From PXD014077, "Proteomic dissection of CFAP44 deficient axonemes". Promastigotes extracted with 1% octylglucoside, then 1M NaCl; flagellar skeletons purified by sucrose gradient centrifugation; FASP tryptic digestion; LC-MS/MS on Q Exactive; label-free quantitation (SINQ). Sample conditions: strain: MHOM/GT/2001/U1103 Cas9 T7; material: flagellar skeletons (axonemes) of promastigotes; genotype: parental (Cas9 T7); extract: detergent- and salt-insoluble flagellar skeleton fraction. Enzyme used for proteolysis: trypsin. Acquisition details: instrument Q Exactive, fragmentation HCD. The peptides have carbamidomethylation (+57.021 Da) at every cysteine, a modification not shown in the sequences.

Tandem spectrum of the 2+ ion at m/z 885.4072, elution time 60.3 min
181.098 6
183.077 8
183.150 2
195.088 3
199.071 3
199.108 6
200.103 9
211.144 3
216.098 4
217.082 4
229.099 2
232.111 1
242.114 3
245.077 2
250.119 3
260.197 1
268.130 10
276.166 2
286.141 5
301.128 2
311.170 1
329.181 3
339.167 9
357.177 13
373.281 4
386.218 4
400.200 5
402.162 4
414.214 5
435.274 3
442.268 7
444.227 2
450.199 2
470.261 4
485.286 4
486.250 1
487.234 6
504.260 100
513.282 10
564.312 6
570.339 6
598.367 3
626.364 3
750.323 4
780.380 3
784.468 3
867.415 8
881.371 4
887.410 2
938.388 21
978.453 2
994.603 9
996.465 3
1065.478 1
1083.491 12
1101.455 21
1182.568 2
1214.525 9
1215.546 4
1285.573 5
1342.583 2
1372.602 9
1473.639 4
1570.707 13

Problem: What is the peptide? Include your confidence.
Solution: AQPTSALYGMMDPMTR, 99%

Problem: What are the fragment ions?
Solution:
504.260 y4
1101.455 y9
938.388 y8
1570.707 y14
357.177 internal PTSA
268.130 internal PTS-18
1214.525 y10
1372.602 y12
200.103 b2
183.077 b2-17
181.098 internal PT-18
487.234 y4-17
199.108 internal PT
286.141 internal PTS
1285.573 y11
1473.639 y13
750.323 y6
470.261 internal PTSAL
881.371 y7
276.166 y2
229.099 internal PM
486.250 y4-18

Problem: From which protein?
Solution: Dynein heavy chain (LMXM_33_3880, E9B5I1), residues 2256 to 2271.